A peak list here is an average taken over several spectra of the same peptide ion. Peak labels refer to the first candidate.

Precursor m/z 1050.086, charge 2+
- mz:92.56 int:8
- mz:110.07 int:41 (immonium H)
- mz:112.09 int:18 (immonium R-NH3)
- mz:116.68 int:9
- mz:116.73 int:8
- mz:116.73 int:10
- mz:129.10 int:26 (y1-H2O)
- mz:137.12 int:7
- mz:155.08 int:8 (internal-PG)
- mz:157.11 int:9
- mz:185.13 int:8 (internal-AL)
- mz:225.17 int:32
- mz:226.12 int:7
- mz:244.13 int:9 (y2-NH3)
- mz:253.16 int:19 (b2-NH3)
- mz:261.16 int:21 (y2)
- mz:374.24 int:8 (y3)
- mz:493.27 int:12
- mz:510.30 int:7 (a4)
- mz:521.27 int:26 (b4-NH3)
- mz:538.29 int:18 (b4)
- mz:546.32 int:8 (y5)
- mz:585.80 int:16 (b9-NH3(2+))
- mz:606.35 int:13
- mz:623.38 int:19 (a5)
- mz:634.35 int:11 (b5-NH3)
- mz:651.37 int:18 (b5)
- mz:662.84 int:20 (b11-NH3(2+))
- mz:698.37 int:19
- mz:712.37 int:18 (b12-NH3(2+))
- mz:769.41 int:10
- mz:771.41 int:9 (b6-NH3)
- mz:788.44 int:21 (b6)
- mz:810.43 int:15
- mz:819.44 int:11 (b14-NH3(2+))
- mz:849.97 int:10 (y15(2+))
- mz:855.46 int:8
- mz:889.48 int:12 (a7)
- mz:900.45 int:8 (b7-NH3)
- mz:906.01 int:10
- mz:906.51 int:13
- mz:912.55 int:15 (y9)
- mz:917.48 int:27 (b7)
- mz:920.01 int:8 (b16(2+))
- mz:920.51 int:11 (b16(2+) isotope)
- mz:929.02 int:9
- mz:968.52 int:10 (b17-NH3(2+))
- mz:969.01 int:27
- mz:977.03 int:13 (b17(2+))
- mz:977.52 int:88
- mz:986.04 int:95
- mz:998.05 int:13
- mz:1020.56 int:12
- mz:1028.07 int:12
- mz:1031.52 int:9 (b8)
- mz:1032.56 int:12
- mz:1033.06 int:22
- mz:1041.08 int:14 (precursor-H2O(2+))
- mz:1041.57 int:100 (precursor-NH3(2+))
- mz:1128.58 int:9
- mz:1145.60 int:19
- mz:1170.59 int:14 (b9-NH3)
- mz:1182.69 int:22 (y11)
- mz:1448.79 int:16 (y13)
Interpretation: RLMHIHENRPGVLTALNK (confidence 0.99)
Molecular formula: C91H155N31O24S | Theoretical neutral mass: 2098.1582 Da | Bond coverage: 11 of 17 | From protein: D-3-phosphoglycerate dehydrogenase (serA, P0A9T0)

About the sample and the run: Sample from Escherichia coli. These are HCD spectra.